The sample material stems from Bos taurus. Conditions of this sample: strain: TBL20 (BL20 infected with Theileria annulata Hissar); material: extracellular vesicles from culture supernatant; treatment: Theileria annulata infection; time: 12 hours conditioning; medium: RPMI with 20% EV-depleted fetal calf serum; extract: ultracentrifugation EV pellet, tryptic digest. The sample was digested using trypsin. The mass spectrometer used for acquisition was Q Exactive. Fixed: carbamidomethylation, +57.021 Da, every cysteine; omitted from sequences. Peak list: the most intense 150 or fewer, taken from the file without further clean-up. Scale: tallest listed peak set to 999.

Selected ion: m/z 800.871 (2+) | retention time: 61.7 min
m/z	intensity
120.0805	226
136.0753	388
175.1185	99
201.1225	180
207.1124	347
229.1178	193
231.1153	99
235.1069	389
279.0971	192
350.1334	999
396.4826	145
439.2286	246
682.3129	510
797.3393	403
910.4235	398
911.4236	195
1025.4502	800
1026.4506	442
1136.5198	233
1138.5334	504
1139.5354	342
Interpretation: AYDLLDIDQDTYR
Assignment confidence: very likely
Modifications: none; Chemical formula: C70H105N17O26; Theoretical neutral mass: 1599.7417 Da; Bond coverage: 9 of 12; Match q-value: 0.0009; From protein: Syntaxin-binding protein 1 (STXBP2, F1MHC2); Species: Bos taurus; Precursor neutral mass: 1599.727 Da; Order not fixed by the main ion series: A1-Y2, Q9-D10, T11-Y12
Annotation: 136.0753 -> Y immonium, 175.1185 -> y1, 201.1225 -> internal-DL-CO, 207.1124 -> a2, 229.1178 -> internal-DL, 235.1069 -> b2, 279.0971 -> internal-YD, 350.1334 -> b3, 439.2286 -> y3, 682.3129 -> y5, 797.3393 -> y6, 910.4235 -> y7, 911.4236 -> y7 isotope, 1025.4502 -> y8, 1026.4506 -> y8 isotope, 1138.5334 -> y9, 1139.5354 -> y9 isotope